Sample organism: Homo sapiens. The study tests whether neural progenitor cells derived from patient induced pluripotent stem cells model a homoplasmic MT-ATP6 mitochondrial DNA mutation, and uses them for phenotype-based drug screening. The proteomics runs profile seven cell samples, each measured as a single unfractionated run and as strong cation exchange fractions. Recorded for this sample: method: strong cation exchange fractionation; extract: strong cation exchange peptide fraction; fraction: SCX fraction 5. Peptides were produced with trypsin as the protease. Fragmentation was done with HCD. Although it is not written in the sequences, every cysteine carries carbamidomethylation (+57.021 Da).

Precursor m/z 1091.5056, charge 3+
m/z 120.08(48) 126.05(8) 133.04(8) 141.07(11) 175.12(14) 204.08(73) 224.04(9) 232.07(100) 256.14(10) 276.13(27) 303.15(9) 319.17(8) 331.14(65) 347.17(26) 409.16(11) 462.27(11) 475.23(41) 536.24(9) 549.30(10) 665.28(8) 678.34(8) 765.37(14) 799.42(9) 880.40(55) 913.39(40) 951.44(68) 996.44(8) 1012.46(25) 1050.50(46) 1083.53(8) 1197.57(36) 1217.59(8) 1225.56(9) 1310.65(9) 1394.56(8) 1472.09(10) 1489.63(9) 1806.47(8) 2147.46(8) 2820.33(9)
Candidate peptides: {"AGFAQPSGLSLASEDPWSCLFVADSESSTVR at M+1": 0.85, "AGFAQ(deam)PSGLSLASEDPWSCLFVADSESSTVR": 0.05}
A deamidated peptide is hard to tell from a heavier isotope of the unmodified one.
Modifications: only the fixed ones
Elemental formula: C142H215N37O50S
Calculated monoisotopic mass: 3270.5139 Da
Cleavages seen: 13 of 30
From protein: NHL repeat-containing protein 2 (NHLRC2, Q8NBF2)
Species: Homo sapiens
Stretches of unproven order: A1-F3, P6-C19, S28-V30
Annotation for the leading candidate: F immonium at 120.08, C(cam) immonium at 133.04, y1 at 175.12, b3 at 276.13, a4 at 319.17, b4 at 347.17, y4 at 462.27, b5 at 475.23, y5 at 549.30, y6 at 678.34, y7 at 765.37, y8 at 880.40, y9 at 951.44, y10 at 1050.50, b12-NH3 at 1083.53, y11 at 1197.57, y12 at 1310.65